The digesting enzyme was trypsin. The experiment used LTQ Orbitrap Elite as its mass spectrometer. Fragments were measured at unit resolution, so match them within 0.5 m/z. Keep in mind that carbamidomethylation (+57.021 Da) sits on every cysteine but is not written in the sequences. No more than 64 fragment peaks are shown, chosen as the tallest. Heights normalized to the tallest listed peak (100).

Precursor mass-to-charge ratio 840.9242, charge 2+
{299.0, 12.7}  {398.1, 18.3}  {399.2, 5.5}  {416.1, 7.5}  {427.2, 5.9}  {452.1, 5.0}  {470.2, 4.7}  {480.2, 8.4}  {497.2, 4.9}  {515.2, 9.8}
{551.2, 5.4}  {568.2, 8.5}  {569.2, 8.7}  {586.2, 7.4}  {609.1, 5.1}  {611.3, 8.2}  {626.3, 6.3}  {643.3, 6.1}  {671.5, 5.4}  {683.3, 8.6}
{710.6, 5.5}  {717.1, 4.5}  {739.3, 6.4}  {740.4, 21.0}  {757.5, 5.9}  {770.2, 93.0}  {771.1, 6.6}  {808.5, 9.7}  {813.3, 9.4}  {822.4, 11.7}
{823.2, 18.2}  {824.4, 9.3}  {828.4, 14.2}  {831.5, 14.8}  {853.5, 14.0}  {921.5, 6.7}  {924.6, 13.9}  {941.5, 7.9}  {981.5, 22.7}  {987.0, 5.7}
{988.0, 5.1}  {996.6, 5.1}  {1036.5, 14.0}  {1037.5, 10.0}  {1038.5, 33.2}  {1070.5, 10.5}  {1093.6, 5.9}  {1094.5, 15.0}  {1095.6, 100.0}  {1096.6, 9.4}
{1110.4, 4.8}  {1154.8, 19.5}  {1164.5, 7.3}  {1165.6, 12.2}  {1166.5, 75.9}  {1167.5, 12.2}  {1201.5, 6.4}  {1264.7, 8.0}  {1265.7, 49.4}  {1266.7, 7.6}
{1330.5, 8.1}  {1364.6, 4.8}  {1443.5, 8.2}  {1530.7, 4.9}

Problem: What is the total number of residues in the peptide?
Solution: The peptide has 17 residues.

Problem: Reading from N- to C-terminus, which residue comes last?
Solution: Lysine, i.e. K.

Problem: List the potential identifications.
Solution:
  NDSVVAGGGAIEMELSK[+4.0251]	99%

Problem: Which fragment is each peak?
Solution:
1095.6,y11
1166.5,y12
1265.7,y13
1038.5,y10
981.5,y9
740.4,y6
398.1,b4-H2O
828.4,b10
853.5,y7
924.6,y8
299.0,b3-H2O
1167.5,y12 iso1
1070.5,b12
515.2,b5
1096.6,y11 iso1
569.2,b6-NH3
683.3,b8-NH3
568.2,b6-H2O
480.2,y4
1443.5,b15
611.3,y5
1330.5,b14
941.5,b11
1266.7,y13 iso1
416.1,b4
586.2,b6
1201.5,b13
739.3,b9-H2O
626.3,b7-NH3
643.3,b7
497.2,b5-H2O
1530.7,b16
1364.6,y14

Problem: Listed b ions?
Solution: b4, b5, b6, b7, b10, b11, b12, b13, b14, b15 and b16.